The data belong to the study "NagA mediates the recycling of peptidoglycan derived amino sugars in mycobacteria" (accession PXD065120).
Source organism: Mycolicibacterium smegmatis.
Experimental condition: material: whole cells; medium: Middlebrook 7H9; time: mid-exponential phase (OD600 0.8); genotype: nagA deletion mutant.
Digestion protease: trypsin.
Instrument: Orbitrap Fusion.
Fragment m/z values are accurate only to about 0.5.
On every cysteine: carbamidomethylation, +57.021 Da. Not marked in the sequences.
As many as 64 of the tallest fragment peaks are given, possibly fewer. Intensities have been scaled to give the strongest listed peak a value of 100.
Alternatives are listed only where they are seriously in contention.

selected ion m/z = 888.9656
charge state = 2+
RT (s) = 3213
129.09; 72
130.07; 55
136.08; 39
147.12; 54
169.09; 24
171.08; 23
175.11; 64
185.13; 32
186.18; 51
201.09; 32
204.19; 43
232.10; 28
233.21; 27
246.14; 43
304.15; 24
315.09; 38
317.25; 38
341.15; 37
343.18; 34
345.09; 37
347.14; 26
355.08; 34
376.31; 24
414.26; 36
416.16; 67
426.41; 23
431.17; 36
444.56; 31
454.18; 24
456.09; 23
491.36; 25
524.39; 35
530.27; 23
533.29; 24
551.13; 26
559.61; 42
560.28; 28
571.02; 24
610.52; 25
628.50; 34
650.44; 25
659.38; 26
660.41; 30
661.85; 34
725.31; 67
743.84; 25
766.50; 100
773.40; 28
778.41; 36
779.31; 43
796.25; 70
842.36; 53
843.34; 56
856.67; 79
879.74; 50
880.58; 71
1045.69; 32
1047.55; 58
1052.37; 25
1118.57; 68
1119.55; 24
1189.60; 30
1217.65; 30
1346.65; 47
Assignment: RTALFNSGAEAVENAVK
Probability correct: 0.99
Mods: none
Chemical formula: C76H125N23O26
Error: +0.0 ppm
Backbone bonds with an ion: 7 of 16
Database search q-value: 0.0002
Protein match: 4-aminobutyrate aminotransferase (gabT, I7FWM6)
Position in protein: 126-142
Taxon: Mycolicibacterium smegmatis
Precursor neutral mass: 1775.917 Da
Order not shown by the fragments: R1-E10
Peak assignments:
m/z 129.09: a1+
m/z 147.12: y1+
m/z 246.14: y2+
m/z 317.25: y3+
m/z 414.26: a4+ or y4-NH3+
m/z 431.17: y4+
m/z 524.39: b10++
m/z 560.28: y5+
m/z 659.38: y6+
m/z 766.50: b15++
m/z 773.40: b7-NH3+
m/z 879.74: p-H2O++
m/z 1047.55: b10+
m/z 1118.57: b11+
m/z 1119.55: b11+ iso1
m/z 1189.60: a12+
m/z 1217.65: b12+
m/z 1346.65: b13+